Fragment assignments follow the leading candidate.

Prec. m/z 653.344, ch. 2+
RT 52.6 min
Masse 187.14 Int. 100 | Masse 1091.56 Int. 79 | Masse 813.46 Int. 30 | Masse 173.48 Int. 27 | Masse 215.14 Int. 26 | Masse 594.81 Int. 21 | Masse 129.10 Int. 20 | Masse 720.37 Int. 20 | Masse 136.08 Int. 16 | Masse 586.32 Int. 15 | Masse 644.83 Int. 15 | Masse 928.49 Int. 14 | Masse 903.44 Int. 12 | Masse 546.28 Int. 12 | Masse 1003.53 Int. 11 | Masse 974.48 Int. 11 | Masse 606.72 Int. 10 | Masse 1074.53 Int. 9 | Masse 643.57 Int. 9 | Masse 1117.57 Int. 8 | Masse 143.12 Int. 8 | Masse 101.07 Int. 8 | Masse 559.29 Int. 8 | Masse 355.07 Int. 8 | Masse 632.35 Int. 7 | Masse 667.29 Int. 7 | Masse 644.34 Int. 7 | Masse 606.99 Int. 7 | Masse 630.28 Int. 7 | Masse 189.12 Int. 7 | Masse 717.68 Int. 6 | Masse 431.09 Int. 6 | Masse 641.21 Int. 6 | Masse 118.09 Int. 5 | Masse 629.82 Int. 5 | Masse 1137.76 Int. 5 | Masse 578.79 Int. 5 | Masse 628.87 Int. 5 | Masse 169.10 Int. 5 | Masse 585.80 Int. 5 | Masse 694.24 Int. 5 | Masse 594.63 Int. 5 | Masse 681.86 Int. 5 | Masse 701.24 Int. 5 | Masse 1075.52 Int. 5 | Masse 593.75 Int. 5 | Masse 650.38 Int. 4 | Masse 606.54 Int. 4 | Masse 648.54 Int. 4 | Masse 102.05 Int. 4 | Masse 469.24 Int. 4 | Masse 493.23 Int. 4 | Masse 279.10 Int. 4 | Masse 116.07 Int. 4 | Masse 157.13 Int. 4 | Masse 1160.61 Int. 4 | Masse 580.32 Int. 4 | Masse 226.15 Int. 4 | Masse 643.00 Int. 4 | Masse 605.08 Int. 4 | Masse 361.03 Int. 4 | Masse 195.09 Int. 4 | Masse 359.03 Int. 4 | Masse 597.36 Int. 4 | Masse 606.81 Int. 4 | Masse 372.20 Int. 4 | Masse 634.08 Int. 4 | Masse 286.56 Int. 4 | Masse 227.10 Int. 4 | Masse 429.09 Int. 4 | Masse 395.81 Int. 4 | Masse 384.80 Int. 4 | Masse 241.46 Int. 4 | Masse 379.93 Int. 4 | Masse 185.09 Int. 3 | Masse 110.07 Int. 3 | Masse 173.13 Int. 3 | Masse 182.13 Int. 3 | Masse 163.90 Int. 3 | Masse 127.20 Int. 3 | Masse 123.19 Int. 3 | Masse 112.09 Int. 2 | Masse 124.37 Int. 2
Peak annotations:
112.09	R-NH3 immonium
118.09	y1
136.08	Y immonium
185.09	int PS
187.14	a2
189.12	y2
215.14	b2
279.10	int YD
469.24	int PSVNA
493.23	b4
546.28	y10 2+
559.29	b10 2+
585.80	b11-H2O 2+
586.32	y6
594.81	b11 2+
644.34	precursor-H2O 2+
644.83	precursor-NH3 2+
720.37	b6
813.46	y8
928.49	y9
1003.53	b9
1074.53	y10-NH3
1091.56	y10
1117.57	b10
What it could be:
- TIYDARPSVNAV | firm
PTMs: none | Molecular formula: C57H92N16O19 | Calculated monoisotopic mass: 1304.6725 Da | Intensity explained: 56% | Cleavages seen: 7 of 11 | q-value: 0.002 | Protein: Myotubularin (MTM1, Q13496) | Protein's organism: Homo sapiens | Neutral mass: 1304.673 Da | Stretches of unproven order: T1-I2, A5-R6, P7-V9

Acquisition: Species sampled: Homo sapiens. Experimental condition: run type: fraction series; strain: SK-N-MC expressing HLA-A*02:01; material: cells; health: Ewing sarcoma; treatment: interferon gamma; dose: 100 IU/mL; time: 24 h; extract: HLA class I peptides (bb7.2 immunoprecipitation); fraction: 5. Digestion enzyme: none used. Precursors were fragmented using HCD; instrument: Orbitrap Fusion.